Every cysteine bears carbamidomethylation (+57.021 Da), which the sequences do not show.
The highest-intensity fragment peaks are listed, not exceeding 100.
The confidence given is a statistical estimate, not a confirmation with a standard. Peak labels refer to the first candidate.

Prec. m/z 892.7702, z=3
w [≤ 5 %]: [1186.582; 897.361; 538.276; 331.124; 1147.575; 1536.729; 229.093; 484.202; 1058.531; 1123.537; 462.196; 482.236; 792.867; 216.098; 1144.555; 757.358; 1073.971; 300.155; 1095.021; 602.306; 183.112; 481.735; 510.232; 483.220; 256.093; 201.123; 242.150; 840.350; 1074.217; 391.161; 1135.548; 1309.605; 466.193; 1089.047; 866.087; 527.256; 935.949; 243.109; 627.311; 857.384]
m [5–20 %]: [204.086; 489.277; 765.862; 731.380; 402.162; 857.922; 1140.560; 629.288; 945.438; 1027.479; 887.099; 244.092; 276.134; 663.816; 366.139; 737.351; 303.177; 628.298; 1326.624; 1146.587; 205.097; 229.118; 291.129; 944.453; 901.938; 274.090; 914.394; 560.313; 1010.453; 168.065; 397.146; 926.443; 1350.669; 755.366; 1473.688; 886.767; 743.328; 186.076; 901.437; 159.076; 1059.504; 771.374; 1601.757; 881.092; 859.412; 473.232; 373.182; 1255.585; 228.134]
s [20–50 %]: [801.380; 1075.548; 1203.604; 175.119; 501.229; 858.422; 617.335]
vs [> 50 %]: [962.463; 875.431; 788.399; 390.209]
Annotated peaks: 175.119 (y1 +R) | 303.177 (y2 +Q) | 390.209 (y3 +S) | 489.277 (y4 +V) | 560.313 (y5 +A) | 617.335 (y6 +G) | 731.380 (y7 +N) | 788.399 (y8 +G) | 875.431 (y9 +S) | 962.463 (y10 +S) | 481.735 (y10^2+) | 1075.548 (y11 +L) | 538.276 (y11^2+) | 1146.587 (y12 +A) | 1203.604 (y13 +G) | 602.306 (y13^2+) | 1350.669 (y14 +F) | 1536.729 (y16 +DA) | 159.076 (b2 +AS) | 402.162 (b4 +DQ) | 501.229 (b5 +V) | 629.288 (b6 +Q) | 743.328 (b7 +N) | 914.394 (b9 +NG) | 1027.479 (b10 +L) | 1140.560 (b11 +I) | 1255.585 (b12 +D) | 1326.624 (b13 +A) | 1473.688 (b14 +F) | 1601.757 (b16 +GA) | 373.182 (y3-NH3) | 771.374 (y8-NH3) | 944.453 (y10-H2O) | 945.438 (y10-NH3) | 1186.582 (y13-NH3) | 256.093 (b3-H2O) | 483.220 (b5-H2O) | 484.202 (b5-NH3) | 840.350 (b8-NH3) | 897.361 (b9-NH3) | 1010.453 (b10-NH3) | 1123.537 (b11-NH3) | 1309.605 (b13-NH3) | 473.232 (a5) | 886.767 (p-H2O^3+) | 887.099 (p-NH3^3+) | 183.112 (int LS-H2O) | 201.123 (int LS) | 205.097 (int FG) | 216.098 (int SQ) | 228.134 (int QV) | 229.093 (int NN) | 229.118 (int ID) | 242.150 (int GAL) | 243.109 (int QN) | 244.092 (int DQ) | 276.134 (int AFG) | 300.155 (int IDA) | 331.124 (int SDQ) | 391.161 (int DAFG) | 482.236 (y10^2+ iso1)
Hits: {"ASDQVQNNGLIDAFGALSSGNGAVSQR": "near certain"}
Mods: none
Formula: C110H178N36O42
Share of listed intensity explained: 73%
Backbone bonds with an ion: 23 of 26
Peptide ends: one end was not made by the enzyme
Residues the ladder does not order: A1-S2, D3-Q4, N8-G9

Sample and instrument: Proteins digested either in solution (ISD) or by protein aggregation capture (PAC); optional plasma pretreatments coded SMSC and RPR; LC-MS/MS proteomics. Digestion protease: trypsin. Spectra were acquired by HCD fragmentation.